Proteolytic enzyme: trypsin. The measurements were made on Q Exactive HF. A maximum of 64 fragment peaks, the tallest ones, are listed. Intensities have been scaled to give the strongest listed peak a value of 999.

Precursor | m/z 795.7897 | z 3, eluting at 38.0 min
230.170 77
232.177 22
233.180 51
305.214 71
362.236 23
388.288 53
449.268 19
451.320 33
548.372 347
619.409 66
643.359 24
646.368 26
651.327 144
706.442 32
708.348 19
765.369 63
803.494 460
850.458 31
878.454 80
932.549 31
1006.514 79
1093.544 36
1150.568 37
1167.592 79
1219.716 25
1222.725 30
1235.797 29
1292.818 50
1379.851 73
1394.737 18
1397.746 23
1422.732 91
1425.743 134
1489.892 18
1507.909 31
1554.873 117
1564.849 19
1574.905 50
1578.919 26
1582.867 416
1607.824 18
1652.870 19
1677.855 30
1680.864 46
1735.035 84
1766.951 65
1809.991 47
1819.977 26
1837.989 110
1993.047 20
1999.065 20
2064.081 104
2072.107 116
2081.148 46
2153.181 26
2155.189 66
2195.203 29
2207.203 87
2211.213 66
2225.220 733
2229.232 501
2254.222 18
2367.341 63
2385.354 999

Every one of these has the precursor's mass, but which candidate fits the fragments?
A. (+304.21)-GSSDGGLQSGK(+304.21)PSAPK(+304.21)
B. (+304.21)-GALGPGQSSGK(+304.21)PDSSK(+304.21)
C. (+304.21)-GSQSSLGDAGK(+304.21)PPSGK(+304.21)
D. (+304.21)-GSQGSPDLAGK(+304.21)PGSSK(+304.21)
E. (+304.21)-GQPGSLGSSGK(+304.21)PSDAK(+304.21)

(+304.21)-GSSDGGLQSGK(+304.21)PSAPK(+304.21) (A). Matched b and y ions: 22 for A, 2 for B, 3 for C, 3 for D and 2 for E.

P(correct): 99%
Ion assignments: 451.320 is y1, 548.372 is y2, 619.409 is y3, 706.442 is y4, 803.494 is y5, 1235.797 is y6, 1292.818 is y7, 1379.851 is y8, 1507.909 is y9, 1735.035 is y12, 646.368 is y14 3+, 362.236 is b1, 449.268 is b2, 651.327 is b4, 708.348 is b5, 765.369 is b6, 878.454 is b7, 1006.514 is b8, 1093.544 is b9, 1150.568 is b10, 1582.867 is b11, 1766.951 is b13, 1837.989 is b14, 1489.892 is y9-H2O, 1564.849 is b11-H2O, 1819.977 is b14-H2O, 850.458 is a7, 1554.873 is a11, 1809.991 is a14, 2385.354 is parent, 305.214 is tag ion